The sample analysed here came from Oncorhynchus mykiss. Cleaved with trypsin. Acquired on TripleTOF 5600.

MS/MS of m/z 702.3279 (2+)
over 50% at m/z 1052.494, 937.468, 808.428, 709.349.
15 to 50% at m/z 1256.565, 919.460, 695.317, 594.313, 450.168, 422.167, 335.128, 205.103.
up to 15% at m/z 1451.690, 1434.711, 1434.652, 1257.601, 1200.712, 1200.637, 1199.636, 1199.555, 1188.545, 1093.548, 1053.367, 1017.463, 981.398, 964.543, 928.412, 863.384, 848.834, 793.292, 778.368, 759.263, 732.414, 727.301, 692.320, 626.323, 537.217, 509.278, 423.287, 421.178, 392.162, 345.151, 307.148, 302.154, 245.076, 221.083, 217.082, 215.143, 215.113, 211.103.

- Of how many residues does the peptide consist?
  12 residues in total.

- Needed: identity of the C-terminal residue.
  That is lysine (K).

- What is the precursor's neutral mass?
  In daltons, 1402.641, from (m/z − 1.00728) × 2.

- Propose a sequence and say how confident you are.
  1) FGFDEVDNGYLK (confidence 0.99)

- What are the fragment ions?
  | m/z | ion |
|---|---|
| 1052.494 | y9 |
| 709.349 | y6 |
| 808.428 | y7 |
| 937.468 | y8 |
| 1256.565 | y11 |
| 919.460 | y8-18 |
| 695.317 | b6 |
| 245.076 | DE internal |
| 217.082 | DE-28 internal |
| 692.320 | y6-17 |
| 1199.555 | y10 |
| 981.398 | b9 |

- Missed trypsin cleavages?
  No site was missed.

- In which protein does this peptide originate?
  Acyl-coenzyme A oxidase (GSONMT00029798001, A0A060X3M3), residues 279 to 290 (other genes whose proteins hold it: 12).

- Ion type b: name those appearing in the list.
  b6 and b9.

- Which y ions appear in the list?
  y6, y7, y8, y9, y10 and y11.